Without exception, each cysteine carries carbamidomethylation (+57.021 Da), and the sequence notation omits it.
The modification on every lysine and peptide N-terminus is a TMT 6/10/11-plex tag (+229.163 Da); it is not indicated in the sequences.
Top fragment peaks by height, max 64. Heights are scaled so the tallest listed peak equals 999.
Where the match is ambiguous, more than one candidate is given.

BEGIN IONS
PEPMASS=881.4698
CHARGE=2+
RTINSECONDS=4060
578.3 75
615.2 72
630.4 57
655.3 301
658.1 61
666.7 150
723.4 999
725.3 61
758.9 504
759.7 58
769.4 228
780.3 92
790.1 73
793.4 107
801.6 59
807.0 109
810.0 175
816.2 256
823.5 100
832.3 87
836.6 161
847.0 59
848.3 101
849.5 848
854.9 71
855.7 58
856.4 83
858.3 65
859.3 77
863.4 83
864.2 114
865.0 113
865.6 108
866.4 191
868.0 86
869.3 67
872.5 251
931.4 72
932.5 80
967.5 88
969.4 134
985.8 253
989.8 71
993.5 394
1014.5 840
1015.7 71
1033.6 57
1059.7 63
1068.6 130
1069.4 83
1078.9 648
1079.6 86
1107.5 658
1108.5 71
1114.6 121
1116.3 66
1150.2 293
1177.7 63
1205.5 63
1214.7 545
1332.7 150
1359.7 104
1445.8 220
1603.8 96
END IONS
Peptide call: ITDAYAENPQIANL
Estimated confidence: confident, 99%
Monoisotopic mass: 1760.9148 Da; Precursor mass error: +5.8 ppm; Matched intensity: 24%; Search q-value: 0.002; Cleavage: one end was not made by the enzyme
Marked peaks: 630.4 b4, 655.3 y6, 769.4 y7, 793.4 b5, 872.5 p-H2O++, 969.4 y9, 993.5 b7, 1079.6 a8, 1107.5 b8, 1108.5 b8 iso1, 1114.6 y10-H2O, 1332.7 b10, 1445.8 b11

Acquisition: organism=Escherichia coli. Sample details: strain: DH5-alpha; material: cell lysate digest; medium: LB broth. Protein cleavage by trypsin. Data were collected with CID fragmentation on Orbitrap Fusion. Fragment masses are of low resolution, good to about 0.5 m/z.